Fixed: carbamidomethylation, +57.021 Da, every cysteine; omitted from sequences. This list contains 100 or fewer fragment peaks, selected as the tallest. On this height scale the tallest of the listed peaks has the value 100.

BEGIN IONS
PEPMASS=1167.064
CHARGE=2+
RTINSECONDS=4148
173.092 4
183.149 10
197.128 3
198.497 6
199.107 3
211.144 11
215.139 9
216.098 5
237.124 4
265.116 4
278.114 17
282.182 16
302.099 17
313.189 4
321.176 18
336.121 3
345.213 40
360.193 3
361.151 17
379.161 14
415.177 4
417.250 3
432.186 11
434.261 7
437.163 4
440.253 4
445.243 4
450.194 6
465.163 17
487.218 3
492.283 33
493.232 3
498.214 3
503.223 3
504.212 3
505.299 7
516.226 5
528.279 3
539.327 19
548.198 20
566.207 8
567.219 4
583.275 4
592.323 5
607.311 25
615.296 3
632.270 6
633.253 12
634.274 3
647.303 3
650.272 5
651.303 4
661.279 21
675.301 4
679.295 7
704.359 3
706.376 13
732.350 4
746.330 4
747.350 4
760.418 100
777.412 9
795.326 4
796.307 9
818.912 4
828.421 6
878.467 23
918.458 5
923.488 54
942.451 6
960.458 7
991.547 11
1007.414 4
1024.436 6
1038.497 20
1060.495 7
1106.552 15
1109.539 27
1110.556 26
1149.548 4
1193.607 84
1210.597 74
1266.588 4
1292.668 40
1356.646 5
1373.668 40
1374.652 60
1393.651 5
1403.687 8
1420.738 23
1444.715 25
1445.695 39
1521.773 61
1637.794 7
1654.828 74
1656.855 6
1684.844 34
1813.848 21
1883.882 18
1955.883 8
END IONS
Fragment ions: 197.128: b2-H2O, 215.139: b2, 282.182: int. PLA, 302.099: int. N[+0.9840]GE, 321.176: y3, 336.121: int. YN[+0.9840]G, 360.193: b3-H2O, 434.261: y4, 440.253: int. PASAL, 445.243: int. PLAY, 465.163: int. YN[+0.9840]GE, 493.232: b4, 505.299: y5, 592.323: y6, 651.303: a6, 661.279: b6-H2O, 679.295: b6, 760.418: y8, 818.912: y16-H2O(2+), 923.488: y9, 942.451: b9-H2O, 960.458: b9, 1038.497: y10, 1109.539: y11, 1210.597: y12, 1356.646: y13-NH3, 1373.668: y13, 1444.715: y14, 1637.794: y16-NH3, 1654.828: y16
Rank 1: ITYN[+0.9840]GEPLAYTADYPASALSSK [0.99]
Formula: C105H157N23O37
Theoretical neutral mass: 2332.1111 Da
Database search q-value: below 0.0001
Protein: Beta-hexosaminidase (SMACR_04610, A0A8S9A4X4)
Protein positions: 46-67
Precursor neutral mass: 2332.113 Da
Stretches of unproven order: I1-T2, Y3-N4, G5-E6, P7-L8, P15-A16, S20-K22

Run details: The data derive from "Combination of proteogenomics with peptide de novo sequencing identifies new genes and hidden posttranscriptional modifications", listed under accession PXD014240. Sample from Sordaria macrospora. Experimental condition: strain: R19027 (wild type); genotype: wild type; genome: PRJNA391581; material: mycelium; time: 7 days; medium: BMM liquid medium; method: trypsin digestion, pH 8. Proteins were subjected to digestion with trypsin.